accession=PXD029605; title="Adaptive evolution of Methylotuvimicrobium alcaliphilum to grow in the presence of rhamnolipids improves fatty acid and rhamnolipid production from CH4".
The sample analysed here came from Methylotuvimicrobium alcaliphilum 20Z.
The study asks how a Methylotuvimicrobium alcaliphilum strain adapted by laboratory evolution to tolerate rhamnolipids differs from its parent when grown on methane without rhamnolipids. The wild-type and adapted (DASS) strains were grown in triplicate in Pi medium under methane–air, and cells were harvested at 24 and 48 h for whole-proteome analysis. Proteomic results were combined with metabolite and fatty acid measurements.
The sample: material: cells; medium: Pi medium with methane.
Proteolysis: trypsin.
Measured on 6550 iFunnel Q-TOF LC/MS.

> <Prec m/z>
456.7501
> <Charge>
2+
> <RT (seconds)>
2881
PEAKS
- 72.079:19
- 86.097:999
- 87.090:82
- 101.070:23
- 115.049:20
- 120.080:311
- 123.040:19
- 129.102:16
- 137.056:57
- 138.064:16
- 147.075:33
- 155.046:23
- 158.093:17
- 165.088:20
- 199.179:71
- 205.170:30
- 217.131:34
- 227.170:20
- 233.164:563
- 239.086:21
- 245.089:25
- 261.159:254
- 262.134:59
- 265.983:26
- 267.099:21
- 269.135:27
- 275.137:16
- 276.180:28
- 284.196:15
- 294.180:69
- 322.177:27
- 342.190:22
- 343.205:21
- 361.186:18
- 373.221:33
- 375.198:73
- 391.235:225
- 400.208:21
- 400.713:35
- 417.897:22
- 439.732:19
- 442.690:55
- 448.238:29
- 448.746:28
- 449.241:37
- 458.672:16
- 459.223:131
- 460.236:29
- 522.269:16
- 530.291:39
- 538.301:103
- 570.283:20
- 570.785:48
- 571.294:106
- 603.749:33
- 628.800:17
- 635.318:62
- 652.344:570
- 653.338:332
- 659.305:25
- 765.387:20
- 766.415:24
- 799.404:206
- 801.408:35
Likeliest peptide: LFNFPFK (firm)
Modified residues: none
Formula: C48H65N9O9
Theoretical neutral mass: 911.4905 Da
Bond coverage: 5 of 6
Protein's organism: Methylotuvimicrobium alcaliphilum
Measured neutral mass: 911.486 Da
Order taken from the database: F6-K7
Marked peaks: y2 +FK = 294.180; y3 +P = 391.235; y4 +F = 538.301; y5 +N = 652.344; y6 +F = 799.404; y6²⁺ = 400.208; b2 +LF = 261.159; b3 +N = 375.198; b4 +F = 522.269; y1-H2O = 129.102; y3-H2O = 373.221; y5-NH3 = 635.318; a2 = 233.164; precursor-NH3²⁺ = 448.238; L/I immonium = 86.097; F immonium = 120.080